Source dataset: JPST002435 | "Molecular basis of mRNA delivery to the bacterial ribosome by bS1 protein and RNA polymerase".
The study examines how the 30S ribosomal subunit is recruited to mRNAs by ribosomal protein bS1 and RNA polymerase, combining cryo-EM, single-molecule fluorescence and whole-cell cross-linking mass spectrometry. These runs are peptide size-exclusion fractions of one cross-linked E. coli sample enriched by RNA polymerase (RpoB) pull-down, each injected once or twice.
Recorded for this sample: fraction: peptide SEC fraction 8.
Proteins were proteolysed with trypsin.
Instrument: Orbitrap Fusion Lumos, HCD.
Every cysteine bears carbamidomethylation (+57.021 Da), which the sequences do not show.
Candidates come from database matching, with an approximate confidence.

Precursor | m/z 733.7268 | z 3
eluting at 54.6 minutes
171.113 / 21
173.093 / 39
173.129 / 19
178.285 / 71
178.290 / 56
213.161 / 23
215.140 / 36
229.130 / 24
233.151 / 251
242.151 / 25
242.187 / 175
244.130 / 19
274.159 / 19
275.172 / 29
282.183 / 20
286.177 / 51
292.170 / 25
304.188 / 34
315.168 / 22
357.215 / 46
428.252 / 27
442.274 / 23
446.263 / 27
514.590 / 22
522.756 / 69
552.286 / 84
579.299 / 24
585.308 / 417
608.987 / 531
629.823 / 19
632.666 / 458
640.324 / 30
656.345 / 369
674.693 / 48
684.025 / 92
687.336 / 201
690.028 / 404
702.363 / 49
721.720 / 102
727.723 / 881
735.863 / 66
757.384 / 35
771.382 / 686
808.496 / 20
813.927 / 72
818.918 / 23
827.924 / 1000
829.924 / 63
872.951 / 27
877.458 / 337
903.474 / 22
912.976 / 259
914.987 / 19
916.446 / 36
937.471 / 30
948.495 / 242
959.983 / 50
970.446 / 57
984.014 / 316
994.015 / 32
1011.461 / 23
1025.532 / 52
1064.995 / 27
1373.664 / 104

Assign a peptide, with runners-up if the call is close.
YELHHHVQITDPAIVAAATL
Conf.: 99%
Close rivals: none

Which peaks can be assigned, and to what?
{"VA internal": 171.113, "AT internal": 173.093, "IV internal": 213.161, "y2-H2O": 215.140, "y2": 233.151, "QI internal": 242.151, "AAT internal": 244.130, "PAI internal": 282.183, "y3-H2O": 286.177, "y3": 304.188, "AAAT internal": 315.168, "y4-H2O": 357.215, "y5-H2O": 428.252, "y5": 446.263, "b8²⁺": 522.756, "b9²⁺": 579.299, "b10²⁺": 629.823, "b11²⁺": 687.336, "precursor-H2O³⁺": 727.723, "b12²⁺": 735.863, "b13²⁺": 771.382, "y9-H2O": 808.496, "b14-H2O²⁺": 818.918, "b14²⁺": 827.924, "b15²⁺": 877.458, "b16²⁺": 912.976, "b7": 916.446, "b17²⁺": 948.495, "b18²⁺": 984.014, "b19-H2O²⁺": 1025.532, "b11": 1373.664}

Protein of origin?
Chaperone protein ClpB (clpB, P63285), residues 357 to 376.